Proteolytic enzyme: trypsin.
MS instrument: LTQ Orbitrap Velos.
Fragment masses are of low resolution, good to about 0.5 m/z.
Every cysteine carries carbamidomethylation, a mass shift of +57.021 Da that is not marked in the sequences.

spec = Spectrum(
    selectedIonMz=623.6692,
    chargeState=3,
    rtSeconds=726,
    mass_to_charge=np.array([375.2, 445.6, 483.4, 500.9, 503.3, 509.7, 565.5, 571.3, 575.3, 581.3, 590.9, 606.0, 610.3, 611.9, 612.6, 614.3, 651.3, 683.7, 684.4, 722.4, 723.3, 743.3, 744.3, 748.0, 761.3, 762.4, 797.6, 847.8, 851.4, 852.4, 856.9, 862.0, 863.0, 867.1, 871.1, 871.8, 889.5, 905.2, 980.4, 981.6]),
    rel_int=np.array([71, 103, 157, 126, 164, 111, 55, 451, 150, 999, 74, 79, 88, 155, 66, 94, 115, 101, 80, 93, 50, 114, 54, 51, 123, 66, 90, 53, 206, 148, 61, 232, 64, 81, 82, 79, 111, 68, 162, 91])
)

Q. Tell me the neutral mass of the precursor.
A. Take the m/z, subtract 1.00728, multiply what remains by 3, and you get 1867.986 Da.

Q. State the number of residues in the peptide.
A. Peptide length = 17 residues.

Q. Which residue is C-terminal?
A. K, that is, lysine.

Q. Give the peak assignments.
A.
| m/z | ion |
|---|---|
| 862.0 | b16++ |
| 851.4 | b9 |
| 503.3 | y4 |
| 980.4 | b10 |
| 483.4 | b5 |
| 500.9 | y8-H2O++ |
| 761.3 | y6 |
| 651.3 | b7 |
| 743.3 | y6-H2O |
| 509.7 | y8++ |
| 889.5 | y7 |
| 683.7 | b13++ |
| 614.3 | y5-H2O |
| 722.4 | b8 |
| 981.6 | b10 13C |
| 797.6 | b15++ |
| 762.4 | y6 13C |
| 856.9 | y16++ |
| 723.3 | b8 13C |

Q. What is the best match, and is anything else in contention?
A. RALAAPAAEEKEEAREK
Conf.: high
Other candidates: none

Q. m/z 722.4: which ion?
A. The ion observed at m/z 722.4 is b8. It represents the first 8 residues (RALAAPAA), charge 1+.

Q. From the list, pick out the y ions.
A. y4, y6, y7, y8 and y16.

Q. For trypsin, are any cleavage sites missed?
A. 3 left uncut: after R1, K11 and R15.